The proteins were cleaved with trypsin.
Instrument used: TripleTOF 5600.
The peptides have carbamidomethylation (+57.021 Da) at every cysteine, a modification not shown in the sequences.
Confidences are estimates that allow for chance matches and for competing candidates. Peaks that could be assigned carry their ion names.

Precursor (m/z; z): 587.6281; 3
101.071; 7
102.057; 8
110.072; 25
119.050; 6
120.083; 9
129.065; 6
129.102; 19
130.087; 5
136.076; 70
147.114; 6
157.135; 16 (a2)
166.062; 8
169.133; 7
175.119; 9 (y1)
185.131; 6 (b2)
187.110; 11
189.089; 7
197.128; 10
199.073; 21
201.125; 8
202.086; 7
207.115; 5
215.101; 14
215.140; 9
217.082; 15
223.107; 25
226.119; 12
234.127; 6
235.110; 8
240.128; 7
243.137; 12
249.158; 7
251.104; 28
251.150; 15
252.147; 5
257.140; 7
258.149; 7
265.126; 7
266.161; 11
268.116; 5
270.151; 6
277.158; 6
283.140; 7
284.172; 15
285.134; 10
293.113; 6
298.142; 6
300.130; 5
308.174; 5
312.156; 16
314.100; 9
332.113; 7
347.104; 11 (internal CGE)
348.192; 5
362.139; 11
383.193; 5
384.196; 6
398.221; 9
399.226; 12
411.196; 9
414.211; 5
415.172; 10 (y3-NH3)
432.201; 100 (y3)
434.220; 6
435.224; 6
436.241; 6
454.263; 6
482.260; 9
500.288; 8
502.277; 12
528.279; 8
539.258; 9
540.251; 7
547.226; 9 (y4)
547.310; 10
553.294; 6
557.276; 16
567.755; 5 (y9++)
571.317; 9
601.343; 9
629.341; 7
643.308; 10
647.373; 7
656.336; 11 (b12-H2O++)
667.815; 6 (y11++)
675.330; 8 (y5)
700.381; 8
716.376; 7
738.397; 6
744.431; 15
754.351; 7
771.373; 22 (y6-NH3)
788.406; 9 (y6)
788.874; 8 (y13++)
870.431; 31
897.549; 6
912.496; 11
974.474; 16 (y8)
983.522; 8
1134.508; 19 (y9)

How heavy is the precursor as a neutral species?
That works out to 1759.862 Da: (m/z − 1.00728) × 3.

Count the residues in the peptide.
Its length is 15 residues.

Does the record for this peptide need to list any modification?
The answer is no.

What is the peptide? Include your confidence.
{"AILESICGELKDPCR": "secure, 99%"}

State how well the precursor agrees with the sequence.
Theoretical m/z 587.6272; mass error +1.6 ppm.

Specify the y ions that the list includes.
y1, y3, y4, y5, y6, y8, y9, y11 and y13.

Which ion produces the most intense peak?
Peak at m/z 432.201, assigned y3: the last 3 residues (PCR), charge 1+.

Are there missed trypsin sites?
Count: 1. Location: after K11.